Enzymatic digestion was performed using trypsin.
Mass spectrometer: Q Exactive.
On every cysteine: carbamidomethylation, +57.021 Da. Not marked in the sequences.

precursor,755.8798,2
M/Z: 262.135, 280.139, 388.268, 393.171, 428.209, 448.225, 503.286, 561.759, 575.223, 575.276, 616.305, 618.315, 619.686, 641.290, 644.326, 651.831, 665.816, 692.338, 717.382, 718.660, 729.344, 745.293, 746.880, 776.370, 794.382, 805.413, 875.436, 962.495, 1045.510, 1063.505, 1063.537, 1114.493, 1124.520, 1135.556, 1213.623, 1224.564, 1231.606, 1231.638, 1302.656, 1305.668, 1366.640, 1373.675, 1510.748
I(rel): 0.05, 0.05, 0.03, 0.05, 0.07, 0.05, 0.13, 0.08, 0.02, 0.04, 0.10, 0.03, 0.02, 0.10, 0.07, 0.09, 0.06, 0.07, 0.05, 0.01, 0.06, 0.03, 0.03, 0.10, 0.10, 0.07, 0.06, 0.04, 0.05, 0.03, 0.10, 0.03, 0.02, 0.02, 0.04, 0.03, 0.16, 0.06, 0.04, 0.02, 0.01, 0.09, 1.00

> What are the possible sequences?
HAAPATSASVDDQIK - confident

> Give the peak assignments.
503.29 [y4+], 618.32 [y5+], 717.38 [y6+], 875.44 [y8+], 962.50 [y9+], 1063.54 [y10+], 1231.61 [y12+], 616.31 [y12++], 1302.66 [y13+], 651.83 [y13++], 1373.68 [y14+], 280.14 [b3+], 448.23 [b5+], 794.38 [b9+], 1045.51 [y10-H2O+], 1213.62 [y12-H2O+], 262.14 [b3-H2O+], 776.37 [b9-H2O+], 746.88 [prec-H2O++], 1510.75 [prec+]

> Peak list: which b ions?
b3, b5 and b9.

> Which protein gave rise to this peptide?
Glutaredoxin domain-containing protein (CHLRE_07g325600v5, A0A2K3DJC9), residues 43 to 57.

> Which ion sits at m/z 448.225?
The m/z 448.225 peak is b5+, meaning the first 5 residues (HAAPA), charge 1+.